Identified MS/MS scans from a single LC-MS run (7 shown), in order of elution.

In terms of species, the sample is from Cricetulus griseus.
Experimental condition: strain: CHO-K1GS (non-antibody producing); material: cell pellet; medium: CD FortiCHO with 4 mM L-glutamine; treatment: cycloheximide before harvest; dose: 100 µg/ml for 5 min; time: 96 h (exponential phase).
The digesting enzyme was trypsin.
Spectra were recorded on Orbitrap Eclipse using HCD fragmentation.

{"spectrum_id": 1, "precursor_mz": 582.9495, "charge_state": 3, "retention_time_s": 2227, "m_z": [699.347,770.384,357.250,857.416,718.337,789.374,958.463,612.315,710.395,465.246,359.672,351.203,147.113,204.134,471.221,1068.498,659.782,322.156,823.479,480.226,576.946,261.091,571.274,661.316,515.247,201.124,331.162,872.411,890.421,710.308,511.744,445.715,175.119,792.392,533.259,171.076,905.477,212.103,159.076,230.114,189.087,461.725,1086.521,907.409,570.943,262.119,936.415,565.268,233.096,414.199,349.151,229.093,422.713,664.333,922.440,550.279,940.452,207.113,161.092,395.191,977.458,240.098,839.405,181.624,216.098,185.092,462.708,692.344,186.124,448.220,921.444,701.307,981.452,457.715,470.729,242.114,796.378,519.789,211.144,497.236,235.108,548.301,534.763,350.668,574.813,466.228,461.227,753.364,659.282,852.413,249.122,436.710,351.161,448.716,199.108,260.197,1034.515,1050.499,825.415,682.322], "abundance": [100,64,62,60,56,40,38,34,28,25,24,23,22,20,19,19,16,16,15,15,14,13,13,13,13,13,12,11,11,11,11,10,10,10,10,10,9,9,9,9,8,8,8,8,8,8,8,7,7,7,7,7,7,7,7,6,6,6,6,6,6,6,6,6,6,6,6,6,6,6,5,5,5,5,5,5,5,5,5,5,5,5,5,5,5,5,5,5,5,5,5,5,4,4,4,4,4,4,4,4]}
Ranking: {"KSDTTQGATSASFNFGK": "high, 99%"}
Formula: C74H115N21O28; Calculated monoisotopic mass: 1745.8220 Da; Intensity explained: 64%; Observed mass: 1745.827 Da
Annotated peaks: 147.113 y1, 159.076 int(SA), 161.092 int(TS-CO), 171.076 int(TS-H2O), 186.124 y2-H2O, 189.087 int(TS), 199.108 b2-NH3, 204.134 y2, 207.113 int(SF-CO), 212.103 int(TQ-H2O), 230.114 int(TQ), 235.108 int(SF), 262.119 int(FN), 322.156 b6-H2O++, 331.162 b3, 349.151 int(SFN), 350.668 b7-H2O++, 351.161 b7-NH3++, 351.203 y3, 359.672 b7++, 395.191 b8++, 414.199 b4-H2O, 436.710 b9-H2O++, 445.715 b9++, 448.220 y4-NH3, 465.246 y4, 470.729 y9-H2O++, 471.221 y9-NH3++, 480.226 b10-H2O++, 533.259 b5, 534.763 y11-H2O++, 576.946 prec-H2O+++, 612.315 y5, 661.316 b6, 682.322 y6-NH3, 699.347 y6, 701.307 b7-NH3, 718.337 b7, 753.364 y7-NH3, 770.384 y7, 789.374 b8, 839.405 y8-H2O, 857.416 y8, 872.411 b9-H2O, 890.421 b9, 940.452 y9-H2O, 958.463 y9, 977.458 b10, 1086.521 y11

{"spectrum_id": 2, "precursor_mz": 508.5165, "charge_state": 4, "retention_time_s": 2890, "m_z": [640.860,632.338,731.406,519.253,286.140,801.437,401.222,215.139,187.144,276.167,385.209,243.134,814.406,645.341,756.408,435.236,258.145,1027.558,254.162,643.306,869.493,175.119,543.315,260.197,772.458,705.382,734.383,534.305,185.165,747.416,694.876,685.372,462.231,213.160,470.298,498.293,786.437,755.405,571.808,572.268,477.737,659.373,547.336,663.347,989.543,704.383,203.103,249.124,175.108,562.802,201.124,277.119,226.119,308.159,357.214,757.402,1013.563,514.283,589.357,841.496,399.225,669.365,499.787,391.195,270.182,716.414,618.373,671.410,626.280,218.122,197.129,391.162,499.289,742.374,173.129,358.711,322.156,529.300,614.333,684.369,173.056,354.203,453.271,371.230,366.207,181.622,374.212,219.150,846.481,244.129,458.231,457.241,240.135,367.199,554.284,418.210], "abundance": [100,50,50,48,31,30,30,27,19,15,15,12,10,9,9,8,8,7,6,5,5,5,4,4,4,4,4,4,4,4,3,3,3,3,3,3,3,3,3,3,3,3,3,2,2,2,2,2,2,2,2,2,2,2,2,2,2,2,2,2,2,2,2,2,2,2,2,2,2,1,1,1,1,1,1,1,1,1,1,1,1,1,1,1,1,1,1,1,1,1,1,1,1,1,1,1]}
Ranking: {"ADKQEAVFENLDKPGEIK": "fairly high, 90%"}
Formula: C89H143N23O31; Calculated monoisotopic mass: 2030.0320 Da; Intensity explained: 9%; Observed mass: 2030.037 Da
Annotated peaks: 260.197 y2, 322.156 b6++, 371.230 y3-H2O, 385.209 y7-NH3++, 543.315 y5, 562.802 y10-H2O++, 571.808 y10++, 572.268 b5, 626.280 b6-NH3, 643.306 b6, 645.341 y11++, 671.410 y6, 694.876 y12++, 742.374 b7, 786.437 y7, 1013.563 y9
Looks chimeric with: LEPRPPVAEVPYR, charge 3, m/z 508.29; its peaks: 175.119 y1, 243.134 b2, 435.236 y3, 534.305 y4, 663.347 y5, 734.383 y6, 989.543 b9, 1027.558 y9

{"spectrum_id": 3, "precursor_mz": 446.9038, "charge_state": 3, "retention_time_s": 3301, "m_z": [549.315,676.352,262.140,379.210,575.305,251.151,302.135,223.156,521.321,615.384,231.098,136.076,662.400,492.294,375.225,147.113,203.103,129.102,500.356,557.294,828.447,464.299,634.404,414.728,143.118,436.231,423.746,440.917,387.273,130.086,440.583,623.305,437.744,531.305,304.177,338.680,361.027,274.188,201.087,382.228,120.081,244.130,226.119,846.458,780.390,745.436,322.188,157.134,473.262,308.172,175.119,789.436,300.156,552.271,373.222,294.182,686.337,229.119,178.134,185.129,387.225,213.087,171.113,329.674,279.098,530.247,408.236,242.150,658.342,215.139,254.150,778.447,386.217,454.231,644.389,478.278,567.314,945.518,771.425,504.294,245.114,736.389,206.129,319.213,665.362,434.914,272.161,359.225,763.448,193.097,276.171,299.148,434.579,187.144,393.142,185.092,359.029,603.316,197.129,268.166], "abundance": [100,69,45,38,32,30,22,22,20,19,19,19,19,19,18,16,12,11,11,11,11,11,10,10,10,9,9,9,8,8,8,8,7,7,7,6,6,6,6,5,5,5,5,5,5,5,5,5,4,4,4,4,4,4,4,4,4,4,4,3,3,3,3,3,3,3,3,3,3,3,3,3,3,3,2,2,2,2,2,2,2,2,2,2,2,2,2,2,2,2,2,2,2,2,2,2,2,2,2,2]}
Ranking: {"FKTPELAEEFK": "fairly high, 90%"}
Formula: C63H95N13O19; Calculated monoisotopic mass: 1337.6867 Da; Intensity explained: 7%; Observed mass: 1337.690 Da
Annotated peaks: 120.081 Imm-F, 129.102 y1-H2O, 130.086 y1-NH3, 147.113 y1, 276.171 b2, 294.182 y2, 552.271 y4, 603.316 b5, 623.305 y5, 736.389 y6
Looks chimeric with: HLAGLGLTEAIDK, charge 3, m/z 446.59; its peaks: 251.151 b2, 262.140 y2, 322.188 b3, 375.225 y3, 379.210 b4, 492.294 b5, 549.315 b6, 575.305 y5, 662.400 b7, 676.352 y6, 763.448 b8, 789.436 y7, 846.458 y8

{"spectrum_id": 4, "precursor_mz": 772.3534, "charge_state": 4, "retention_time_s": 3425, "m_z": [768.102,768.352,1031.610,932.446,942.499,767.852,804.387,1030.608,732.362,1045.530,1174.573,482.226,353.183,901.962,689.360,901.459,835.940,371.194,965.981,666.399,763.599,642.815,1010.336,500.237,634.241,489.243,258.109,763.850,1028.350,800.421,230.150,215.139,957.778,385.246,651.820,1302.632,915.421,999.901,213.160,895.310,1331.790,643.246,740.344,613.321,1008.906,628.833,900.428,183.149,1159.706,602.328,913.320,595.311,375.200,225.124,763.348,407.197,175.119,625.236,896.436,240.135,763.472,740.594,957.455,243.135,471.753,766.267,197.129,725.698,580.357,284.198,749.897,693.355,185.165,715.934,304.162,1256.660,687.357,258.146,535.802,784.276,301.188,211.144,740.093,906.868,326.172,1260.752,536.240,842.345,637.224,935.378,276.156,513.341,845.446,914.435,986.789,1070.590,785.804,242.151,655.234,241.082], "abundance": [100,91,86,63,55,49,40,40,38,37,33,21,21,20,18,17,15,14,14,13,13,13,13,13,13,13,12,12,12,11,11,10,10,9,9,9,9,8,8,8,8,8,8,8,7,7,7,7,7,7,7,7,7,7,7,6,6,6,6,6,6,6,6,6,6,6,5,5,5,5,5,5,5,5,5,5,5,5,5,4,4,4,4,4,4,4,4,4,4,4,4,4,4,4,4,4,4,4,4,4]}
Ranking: {"ESGDHEEEDKEMATLEGEKPLPVEMEK": "high, 99%"}
Formula: C128H204N32O52S2; Calculated monoisotopic mass: 3085.3744 Da; Intensity explained: 45%; Observed mass: 3085.384 Da
Annotated peaks: 258.146 y2-H2O, 276.156 y2, 326.172 int(PVE), 407.197 y3, 471.753 y8++, 535.802 y9++, 536.240 y4, 628.833 y11++, 634.241 b11-H2O++, 637.224 b6-H2O, 643.246 b11++, 655.234 b6, 693.355 y12++, 732.362 y6, 740.093 y26++++, 740.344 y26++++ 13C, 740.594 y26++++ 13C2, 749.897 y13++, 766.267 b7-H2O, 767.852 prec-H2O++++, 768.102 prec-NH3++++, 768.352 prec-NH3++++ 13C, 784.276 b7, 785.804 b14-H2O++, 800.421 y14++, 835.940 y15++, 842.345 b15-H2O++, 845.446 y7, 895.310 b8-H2O, 901.459 y16++, 901.962 y16++ 13C, 906.868 b16-H2O++, 913.320 b8, 935.378 b17-H2O++, 942.499 y8, 965.981 y17++, 999.901 b18-H2O++, 1008.906 b18++, 1010.336 b9-H2O, 1028.350 b9, 1070.590 y9, 1256.660 y11
Looks chimeric with: ELQELQDSLNAER, charge 2, m/z 772.88; its peaks: 175.119 y1, 243.135 b2, 304.162 y2, 371.194 b3, 375.200 y3, 489.243 y4, 500.237 b4, 602.328 y5, 613.321 b5, 689.360 y6, 804.387 y7, 932.446 y8, 1045.530 y9, 1174.573 y10, 1302.632 y11

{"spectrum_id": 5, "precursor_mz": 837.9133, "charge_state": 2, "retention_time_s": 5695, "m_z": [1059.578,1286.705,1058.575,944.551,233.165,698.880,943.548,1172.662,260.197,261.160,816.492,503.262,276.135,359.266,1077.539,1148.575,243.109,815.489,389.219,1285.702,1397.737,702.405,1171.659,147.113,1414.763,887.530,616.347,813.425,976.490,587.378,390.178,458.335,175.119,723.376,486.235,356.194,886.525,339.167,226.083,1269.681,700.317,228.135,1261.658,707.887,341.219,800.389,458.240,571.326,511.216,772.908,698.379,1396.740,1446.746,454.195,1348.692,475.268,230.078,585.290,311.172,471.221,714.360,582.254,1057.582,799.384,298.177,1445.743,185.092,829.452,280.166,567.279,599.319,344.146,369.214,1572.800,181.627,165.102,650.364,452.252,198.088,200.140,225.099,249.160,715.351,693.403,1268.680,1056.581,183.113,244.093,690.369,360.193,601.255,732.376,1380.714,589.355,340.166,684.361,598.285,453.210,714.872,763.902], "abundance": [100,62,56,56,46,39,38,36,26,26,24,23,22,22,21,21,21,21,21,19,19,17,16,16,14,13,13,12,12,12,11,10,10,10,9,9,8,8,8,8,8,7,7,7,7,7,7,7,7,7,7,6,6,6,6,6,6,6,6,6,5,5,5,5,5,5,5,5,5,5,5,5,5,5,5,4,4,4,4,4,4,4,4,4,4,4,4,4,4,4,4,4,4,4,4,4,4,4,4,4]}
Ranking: {"NDPSLATYYQSLFR": "fairly high, 90%"}
Formula: C76H111N19O24; Calculated monoisotopic mass: 1673.8049 Da; Intensity explained: 10%; Observed mass: 1673.812 Da
Annotated peaks: 175.119 y1, 230.078 b2, 598.285 b6, 650.364 y5, 723.376 y12++, 813.425 y6, 976.490 y7, 1077.539 y8, 1148.575 y9, 1261.658 y10, 1348.692 y11, 1445.743 y12, 1446.746 y12 13C
Looks chimeric with: IFQNLDGALDEVVLK, charge 2, m/z 837.46; its peaks: 147.113 y1, 260.197 y2, 261.160 b2, 359.266 y3, 389.219 b3, 458.335 y4, 503.262 b4, 587.378 y5, 616.347 b5, 702.405 y6, 815.489 y7, 886.525 y8, 943.548 y9, 1058.575 y10, 1171.659 y11, 1285.702 y12

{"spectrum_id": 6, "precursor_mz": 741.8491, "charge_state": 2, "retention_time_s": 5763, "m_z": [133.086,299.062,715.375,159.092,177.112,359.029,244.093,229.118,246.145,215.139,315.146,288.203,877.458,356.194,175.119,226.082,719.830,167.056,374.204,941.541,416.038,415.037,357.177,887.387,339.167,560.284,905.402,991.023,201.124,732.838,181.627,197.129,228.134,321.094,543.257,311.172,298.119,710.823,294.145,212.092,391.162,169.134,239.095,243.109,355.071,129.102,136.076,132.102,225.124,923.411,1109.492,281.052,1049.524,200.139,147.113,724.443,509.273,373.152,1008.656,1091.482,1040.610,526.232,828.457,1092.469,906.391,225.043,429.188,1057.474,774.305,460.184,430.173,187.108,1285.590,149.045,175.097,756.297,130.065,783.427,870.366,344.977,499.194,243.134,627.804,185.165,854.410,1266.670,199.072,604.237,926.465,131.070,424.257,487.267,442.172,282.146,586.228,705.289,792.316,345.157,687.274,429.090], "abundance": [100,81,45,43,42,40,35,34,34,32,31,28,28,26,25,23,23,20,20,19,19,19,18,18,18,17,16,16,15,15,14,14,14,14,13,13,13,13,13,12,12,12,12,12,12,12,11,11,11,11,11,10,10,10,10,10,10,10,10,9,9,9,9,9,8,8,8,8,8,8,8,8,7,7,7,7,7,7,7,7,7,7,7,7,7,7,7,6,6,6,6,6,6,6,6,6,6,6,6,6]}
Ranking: {"ENFSGSTSLWQNI": "high, 99%"}
Formula: C65H95N17O23; Calculated monoisotopic mass: 1481.6787 Da; Intensity explained: 28%; Protein match: calcium/calmodulin-dependent protein kinase (LOC100752268, A0A8C2ME85); Observed mass: 1481.684 Da
Annotated peaks: 132.102 y1, 159.092 Imm-W, 226.082 b2-H2O, 228.134 y2-H2O, 229.118 y2-NH3, 244.093 b2, 246.145 y2, 356.194 y3-H2O, 357.177 y3-NH3, 373.152 b3-H2O, 374.204 y3, 391.162 b3, 429.188 int(WQN), 460.184 b4-H2O, 543.257 y4-NH3, 560.284 y4, 604.237 b6-H2O, 705.289 b7-H2O, 732.838 prec-H2O++, 792.316 b8-H2O, 905.402 b9-H2O, 906.391 b9-NH3, 923.411 b9, 1091.482 b10-H2O, 1092.469 b10-NH3, 1109.492 b10
Looks chimeric with: ELGGLGMLSMGHVLIPQSDLR, charge 3, m/z 741.73; its peaks: 175.119 y1, 243.134 b2, 288.203 y2, 715.375 y6, 828.457 y7, 941.541 y8, 1040.610 y9

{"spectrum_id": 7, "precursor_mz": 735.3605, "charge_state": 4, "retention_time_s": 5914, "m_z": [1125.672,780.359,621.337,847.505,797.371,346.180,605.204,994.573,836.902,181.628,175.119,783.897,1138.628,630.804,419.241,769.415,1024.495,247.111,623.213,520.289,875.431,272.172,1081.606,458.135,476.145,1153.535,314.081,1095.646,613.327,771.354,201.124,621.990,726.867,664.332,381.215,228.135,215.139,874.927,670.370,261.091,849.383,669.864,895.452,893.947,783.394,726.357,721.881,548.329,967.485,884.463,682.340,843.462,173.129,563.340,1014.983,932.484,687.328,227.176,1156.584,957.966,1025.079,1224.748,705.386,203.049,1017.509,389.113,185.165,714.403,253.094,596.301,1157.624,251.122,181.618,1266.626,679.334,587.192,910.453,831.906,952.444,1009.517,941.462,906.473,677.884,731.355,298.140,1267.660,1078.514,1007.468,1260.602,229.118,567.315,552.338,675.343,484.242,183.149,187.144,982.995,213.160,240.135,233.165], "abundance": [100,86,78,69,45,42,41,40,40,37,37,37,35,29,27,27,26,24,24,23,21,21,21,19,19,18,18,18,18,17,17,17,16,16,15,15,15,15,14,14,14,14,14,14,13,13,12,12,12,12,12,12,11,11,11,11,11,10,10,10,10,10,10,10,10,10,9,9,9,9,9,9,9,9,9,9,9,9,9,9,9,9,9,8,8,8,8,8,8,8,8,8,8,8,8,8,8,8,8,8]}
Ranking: {"DHSVEPLRDPNPSDILENLDDSVFSK": "fairly high, 90%"}
Formula: C126H196N34O47; Calculated monoisotopic mass: 2937.3992 Da; Intensity explained: 21%; Observed mass: 2937.413 Da
Annotated peaks: 253.094 b2, 381.215 y3, 567.315 y5, 630.804 b11++, 664.332 y6-H2O, 679.334 b12++, 682.340 y6, 771.354 b14-H2O++, 780.359 b14++, 797.371 y7, 836.902 b15++, 910.453 y8, 957.966 b17++, 1007.468 y9-NH3, 1014.983 b18++, 1024.495 y9, 1153.535 y10, 1260.602 b11, 1266.626 y11